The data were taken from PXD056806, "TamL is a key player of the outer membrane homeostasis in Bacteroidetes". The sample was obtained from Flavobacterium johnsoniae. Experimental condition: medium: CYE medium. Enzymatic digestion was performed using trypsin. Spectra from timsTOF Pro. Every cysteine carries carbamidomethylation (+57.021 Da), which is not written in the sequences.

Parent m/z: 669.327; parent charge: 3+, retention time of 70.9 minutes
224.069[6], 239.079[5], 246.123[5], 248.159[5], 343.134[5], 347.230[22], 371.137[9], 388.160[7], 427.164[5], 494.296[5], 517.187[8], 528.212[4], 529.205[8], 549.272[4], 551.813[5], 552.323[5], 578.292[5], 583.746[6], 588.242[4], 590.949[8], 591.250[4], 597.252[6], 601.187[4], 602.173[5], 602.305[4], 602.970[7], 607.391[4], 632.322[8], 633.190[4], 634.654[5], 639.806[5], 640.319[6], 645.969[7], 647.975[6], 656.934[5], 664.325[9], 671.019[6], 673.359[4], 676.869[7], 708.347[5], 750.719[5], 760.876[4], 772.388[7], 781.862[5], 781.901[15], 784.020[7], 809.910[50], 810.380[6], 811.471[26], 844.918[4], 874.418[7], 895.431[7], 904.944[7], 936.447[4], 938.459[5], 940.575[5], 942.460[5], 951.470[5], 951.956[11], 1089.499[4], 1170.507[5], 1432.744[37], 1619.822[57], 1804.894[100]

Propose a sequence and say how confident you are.
1) NSWGETNDYKGFLFVTK (confidence 99%)

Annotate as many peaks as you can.
y(2)+: 248.159
y(3)+: 347.230
y(4)+: 494.296
y(5)+: 607.391
y(7)+: 811.471
y(9)++: 551.813
y(12)+: 1432.744
y(14)++: 809.910
y(15)+: 1804.894
y(15)+++: 602.305
b(3)+: 388.160
y(13)-H2O++: 772.388
b(3)-NH3+: 371.137
b(4)-H2O+: 427.164